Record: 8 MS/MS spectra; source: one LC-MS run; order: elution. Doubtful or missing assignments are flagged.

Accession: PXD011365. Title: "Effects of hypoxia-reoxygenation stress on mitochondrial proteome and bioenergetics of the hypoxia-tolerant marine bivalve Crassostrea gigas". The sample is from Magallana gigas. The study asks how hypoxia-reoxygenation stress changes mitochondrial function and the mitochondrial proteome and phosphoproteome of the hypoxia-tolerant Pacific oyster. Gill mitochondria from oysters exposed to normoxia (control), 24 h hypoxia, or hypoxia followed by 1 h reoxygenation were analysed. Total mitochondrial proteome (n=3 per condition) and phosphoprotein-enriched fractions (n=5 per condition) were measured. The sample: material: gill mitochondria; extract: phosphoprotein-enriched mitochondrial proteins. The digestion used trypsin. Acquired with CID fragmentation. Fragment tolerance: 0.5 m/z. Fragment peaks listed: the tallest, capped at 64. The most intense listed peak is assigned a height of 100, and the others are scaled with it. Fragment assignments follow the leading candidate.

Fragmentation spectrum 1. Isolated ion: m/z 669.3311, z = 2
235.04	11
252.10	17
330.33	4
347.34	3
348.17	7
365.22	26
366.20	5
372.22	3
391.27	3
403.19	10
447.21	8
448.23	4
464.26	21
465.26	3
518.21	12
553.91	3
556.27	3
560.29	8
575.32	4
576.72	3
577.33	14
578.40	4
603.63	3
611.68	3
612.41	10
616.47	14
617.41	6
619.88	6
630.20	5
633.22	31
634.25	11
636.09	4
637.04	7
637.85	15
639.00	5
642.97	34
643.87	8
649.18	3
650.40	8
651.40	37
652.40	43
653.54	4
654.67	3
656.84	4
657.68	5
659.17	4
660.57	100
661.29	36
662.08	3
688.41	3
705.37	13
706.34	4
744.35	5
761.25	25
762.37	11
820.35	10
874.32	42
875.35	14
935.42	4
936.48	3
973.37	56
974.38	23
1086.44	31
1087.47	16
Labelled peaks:
403.19  y3
518.21  y4
633.22  y5
761.25  y6
874.32  y7
973.37  y8
1086.44  y9
612.41  y10++
252.10  b2
365.22  b3
464.26  b4
577.33  b5
705.37  b6
820.35  b7
935.42  b8
744.35  y6-NH3
235.04  b2-NH3
348.17  b3-NH3
447.21  b4-NH3
560.29  b5-NH3
688.41  b6-NH3
660.57  precursor-H2O++
661.29  precursor-NH3++
366.20  b3 isotope
465.26  b4 isotope
578.40  b5 isotope
634.25  y5 isotope
706.34  b6 isotope
762.37  y6 isotope
875.35  y7 isotope
974.38  y8 isotope
1087.47  y9 isotope
Best candidate: NHIVIQN(deam)DNNR (confidence 0.98)
Modifications: deamidation on N7 | Elemental formula: C54H88N20O20 | Bond coverage: 8 of 10

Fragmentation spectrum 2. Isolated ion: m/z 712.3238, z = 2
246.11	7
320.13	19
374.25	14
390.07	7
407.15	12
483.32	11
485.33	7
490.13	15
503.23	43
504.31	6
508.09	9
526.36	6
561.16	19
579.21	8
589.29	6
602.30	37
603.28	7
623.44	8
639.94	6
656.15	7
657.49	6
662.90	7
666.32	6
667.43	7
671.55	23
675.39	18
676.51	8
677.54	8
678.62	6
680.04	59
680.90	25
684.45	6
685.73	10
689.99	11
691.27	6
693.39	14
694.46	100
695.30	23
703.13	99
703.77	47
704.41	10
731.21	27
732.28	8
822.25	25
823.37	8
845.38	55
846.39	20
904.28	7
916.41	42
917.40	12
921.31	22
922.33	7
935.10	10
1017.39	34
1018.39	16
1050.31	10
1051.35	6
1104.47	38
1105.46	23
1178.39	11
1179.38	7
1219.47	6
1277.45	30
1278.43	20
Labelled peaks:
246.11  y2
374.25  y3
503.23  y4
602.30  y5
731.21  y6
845.38  y7
916.41  y8
1017.39  y9
1104.47  y10
1219.47  y11
320.13  b2
407.15  b3
508.09  b4
579.21  b5
822.25  b7
921.31  b8
1050.31  b9
1178.39  b10
1277.45  b11
485.33  y4-H2O
390.07  b3-NH3
490.13  b4-H2O
561.16  b5-H2O
904.28  b8-NH3
703.13  precursor-H2O++
504.31  y4 isotope
603.28  y5 isotope
732.28  y6 isotope
823.37  b7 isotope
846.39  y7 isotope
917.40  y8 isotope
922.33  b8 isotope
1018.39  y9 isotope
1051.35  b9 isotope
1105.46  y10 isotope
1179.38  b10 isotope
1278.43  b11 isotope
Best candidate: (cam)-M(ox)DSTANEVEQVK (confidence 0.90)
Modifications: carbamidomethylation on the N-terminus and oxidation on M1 | Elemental formula: C56H94N16O25S | Bond coverage: 11 of 11

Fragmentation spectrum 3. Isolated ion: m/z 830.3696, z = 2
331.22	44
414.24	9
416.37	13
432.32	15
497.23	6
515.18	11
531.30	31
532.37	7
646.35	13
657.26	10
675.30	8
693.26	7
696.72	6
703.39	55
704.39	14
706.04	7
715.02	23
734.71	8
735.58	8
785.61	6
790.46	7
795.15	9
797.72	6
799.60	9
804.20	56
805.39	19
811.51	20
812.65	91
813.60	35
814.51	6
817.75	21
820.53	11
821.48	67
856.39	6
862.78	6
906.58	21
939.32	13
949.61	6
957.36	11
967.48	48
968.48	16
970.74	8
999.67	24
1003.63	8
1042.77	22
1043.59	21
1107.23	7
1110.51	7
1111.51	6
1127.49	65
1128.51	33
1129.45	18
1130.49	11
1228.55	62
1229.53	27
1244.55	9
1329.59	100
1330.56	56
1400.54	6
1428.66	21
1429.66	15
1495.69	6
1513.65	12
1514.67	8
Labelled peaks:
416.37  y4
531.30  y5
646.35  y6
703.39  y7
967.48  y9
1127.49  y10
1228.55  y11
1329.59  y12
1428.66  y13
715.02  y13++
331.22  b3
432.32  b4
693.26  b6
856.39  b7
957.36  b8
1129.45  b10
1244.55  b11
1400.54  b13
1513.65  b14
949.61  y9-H2O
1110.51  y10-NH3
706.04  y13-H2O++
414.24  b4-H2O
515.18  b5-H2O
675.30  b6-H2O
939.32  b8-H2O
1495.69  b14-H2O
821.48  precursor-H2O++
532.37  y5 isotope
704.39  y7 isotope
968.48  y9 isotope
1128.51  y10 isotope
1130.49  b10 isotope
1229.53  y11 isotope
1330.56  y12 isotope
1429.66  y13 isotope
1514.67  b14 isotope
Best candidate: C(cam)AVTTC(cam)YTGDN(deam)GVLK (confidence 0.99)
Modifications: carbamidomethylation on C1, carbamidomethylation on C6 and deamidation on N11 | Elemental formula: C68H110N18O26S2 | Bond coverage: 12 of 14

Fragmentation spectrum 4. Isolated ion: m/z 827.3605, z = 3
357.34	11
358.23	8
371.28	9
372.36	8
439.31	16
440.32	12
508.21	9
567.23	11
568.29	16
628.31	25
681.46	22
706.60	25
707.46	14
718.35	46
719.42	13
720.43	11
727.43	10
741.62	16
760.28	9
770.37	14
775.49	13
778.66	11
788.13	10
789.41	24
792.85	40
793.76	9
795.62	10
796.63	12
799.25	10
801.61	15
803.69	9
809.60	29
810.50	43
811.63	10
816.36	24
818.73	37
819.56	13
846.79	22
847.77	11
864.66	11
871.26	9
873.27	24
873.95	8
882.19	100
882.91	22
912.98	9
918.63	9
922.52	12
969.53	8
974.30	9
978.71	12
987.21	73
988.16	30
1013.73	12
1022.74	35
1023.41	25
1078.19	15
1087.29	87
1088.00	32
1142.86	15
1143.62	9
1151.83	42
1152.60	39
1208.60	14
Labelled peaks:
508.21  y4
718.35  y6
789.41  y7
796.63  y14++
882.19  b17++
987.21  b19++
1022.74  b20++
1087.29  b21++
1151.83  b22++
770.37  b8-H2O
846.79  y15++ or b16++
719.42  y6 isotope
Best candidate: TTN(deam)GDNALTEGTEEEKAPIAEEC(cam) (confidence 0.65); else TTNGDN(deam)ALTEGTEEEKAPIAEEC(cam) (confidence 0.10); else something unlisted (confidence 0.25)
The site of the modification is ambiguous.

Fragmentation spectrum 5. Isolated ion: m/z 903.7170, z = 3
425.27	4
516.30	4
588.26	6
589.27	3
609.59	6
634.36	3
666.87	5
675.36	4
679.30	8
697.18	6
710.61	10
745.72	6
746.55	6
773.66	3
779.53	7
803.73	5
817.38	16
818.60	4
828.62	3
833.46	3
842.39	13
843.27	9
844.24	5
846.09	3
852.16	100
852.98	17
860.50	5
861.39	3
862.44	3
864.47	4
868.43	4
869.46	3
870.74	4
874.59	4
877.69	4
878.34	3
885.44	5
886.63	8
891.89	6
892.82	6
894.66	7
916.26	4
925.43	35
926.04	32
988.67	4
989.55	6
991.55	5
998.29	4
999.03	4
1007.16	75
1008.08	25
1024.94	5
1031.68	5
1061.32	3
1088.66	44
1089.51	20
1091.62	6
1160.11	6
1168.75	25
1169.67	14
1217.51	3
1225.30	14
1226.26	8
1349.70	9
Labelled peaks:
988.67  y9
1217.51  y11
666.87  y12++
710.61  y13++
852.16  y16++
925.43  y17++
1007.16  y18++
1088.66  y19++
1168.75  y20++
1225.30  y21++
817.38  y21+++
697.18  b5
926.04  b15++
679.30  b5-H2O
842.39  b6-H2O or y8-NH3
Best candidate: EMLC(cam)YYFPDASN(deam)NDEKSPVSEGR (confidence 0.80); else EMLC(cam)YYFPDASNN(deam)DEKSPVSEGR (confidence 0.20)
The site of the modification is ambiguous.

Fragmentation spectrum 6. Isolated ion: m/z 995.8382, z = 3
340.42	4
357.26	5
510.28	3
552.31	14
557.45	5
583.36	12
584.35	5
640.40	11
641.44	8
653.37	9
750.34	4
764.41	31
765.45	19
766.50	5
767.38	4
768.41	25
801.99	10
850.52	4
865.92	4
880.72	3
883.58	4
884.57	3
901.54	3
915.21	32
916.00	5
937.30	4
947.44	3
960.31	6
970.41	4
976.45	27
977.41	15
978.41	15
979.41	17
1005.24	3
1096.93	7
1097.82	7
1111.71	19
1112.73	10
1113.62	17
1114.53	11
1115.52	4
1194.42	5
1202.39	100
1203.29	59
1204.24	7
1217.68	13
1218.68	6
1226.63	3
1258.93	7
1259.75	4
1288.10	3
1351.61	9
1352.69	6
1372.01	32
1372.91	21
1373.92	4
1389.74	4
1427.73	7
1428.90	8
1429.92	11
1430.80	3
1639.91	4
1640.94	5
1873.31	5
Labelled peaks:
552.31  y4
764.41  y6
976.45  y8
1113.62  y9
557.45  y9++
1226.63  y10
1389.74  y11
865.92  y14++
947.44  y15++
1096.93  y18++
1202.39  y20++
801.99  y20+++
1258.93  y21++
1372.01  y23++
915.21  y23+++
583.36  b5
850.52  b8
979.41  b9
880.72  b15++
1111.71  b19++
1217.68  b21++
1351.61  b12-H2O
584.35  b5 isotope
765.45  y6 isotope
977.41  y8 isotope
1114.53  y9 isotope
Best candidate: KDPEIPLGELYNNIYIHPDPDYTVR(me) (confidence 0.60); else KDPEIPLGELYNNIYIHPDPD(me)YTVR (confidence 0.20); else something unlisted (confidence 0.20)
The site of the modification is ambiguous.

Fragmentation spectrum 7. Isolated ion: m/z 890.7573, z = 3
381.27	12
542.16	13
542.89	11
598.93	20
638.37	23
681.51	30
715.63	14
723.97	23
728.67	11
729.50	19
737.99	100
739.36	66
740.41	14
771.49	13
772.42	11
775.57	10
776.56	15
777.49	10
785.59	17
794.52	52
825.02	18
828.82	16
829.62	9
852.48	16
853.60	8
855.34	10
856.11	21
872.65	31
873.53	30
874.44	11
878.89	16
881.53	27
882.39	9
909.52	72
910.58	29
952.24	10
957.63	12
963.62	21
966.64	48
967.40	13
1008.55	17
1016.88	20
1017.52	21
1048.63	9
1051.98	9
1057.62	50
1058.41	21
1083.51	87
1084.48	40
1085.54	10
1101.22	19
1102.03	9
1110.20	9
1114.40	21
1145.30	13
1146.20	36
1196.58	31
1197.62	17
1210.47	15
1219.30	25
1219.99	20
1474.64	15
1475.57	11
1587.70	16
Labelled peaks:
381.27  y3
638.37  y6
739.36  y7
852.48  y8
909.52  y9
1083.51  y10
1196.58  y11
598.93  y11++
963.62  y17++
1057.62  y19++
681.51  b12++
1474.64  b13
737.99  b13++
1587.70  b14
794.52  b14++
881.53  b15++
966.64  b17++
1016.88  b18++
1110.20  b20++
1219.30  b22++
1048.63  y19-H2O++
957.63  b17-H2O++
1101.22  b20-H2O++
1114.40  b10-H2O or y20++
740.41  y7 isotope
853.60  y8 isotope
910.58  y9 isotope
1084.48  y10 isotope
1197.62  y11 isotope
1475.57  b13 isotope
Best candidate: ADQEIGMYSHDNIIC(pam)GITSVAFSK (confidence 0.75); else something unlisted (confidence 0.25)

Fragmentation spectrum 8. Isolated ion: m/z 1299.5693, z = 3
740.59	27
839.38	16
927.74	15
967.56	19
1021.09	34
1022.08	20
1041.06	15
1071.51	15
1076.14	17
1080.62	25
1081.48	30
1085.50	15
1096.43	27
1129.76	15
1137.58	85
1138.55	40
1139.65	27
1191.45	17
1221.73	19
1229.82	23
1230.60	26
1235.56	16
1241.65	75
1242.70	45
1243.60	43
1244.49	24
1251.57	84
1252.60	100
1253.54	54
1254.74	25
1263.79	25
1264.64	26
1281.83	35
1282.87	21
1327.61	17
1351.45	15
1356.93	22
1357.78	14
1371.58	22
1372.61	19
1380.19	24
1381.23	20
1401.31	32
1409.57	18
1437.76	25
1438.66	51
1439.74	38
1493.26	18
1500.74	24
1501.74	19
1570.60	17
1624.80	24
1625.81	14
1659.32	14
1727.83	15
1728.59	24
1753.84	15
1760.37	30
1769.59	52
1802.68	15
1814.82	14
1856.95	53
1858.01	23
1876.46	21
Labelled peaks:
740.59  y6
1080.62  y9
1137.58  y10
1252.60  y11
1438.66  y13
1624.80  y15
1753.84  y16
1021.09  y19++
1085.50  y20++
1263.79  y23++
1327.61  y24++
1401.31  y25++
839.38  b7
967.56  b8
1096.43  b9
1371.58  b11
1500.74  b12
1727.83  b14
1856.95  b15
1409.57  b25++
1235.56  y11-NH3
1264.64  b22-H2O++
1138.55  y10 isotope
1253.54  y11 isotope
1372.61  b11 isotope
1439.74  y13 isotope
1501.74  b12 isotope
1625.81  y15 isotope
1858.01  b15 isotope
Best candidate: HNPTEEMQEFQENLEGETEGESVN(deam)GPNEMTFTLK (confidence 0.45); else HNPTEEMQEFQENLEGETEGESVNGPN(deam)EMTFTLK (confidence 0.30); else something unlisted (confidence 0.25)
The site of the modification is ambiguous.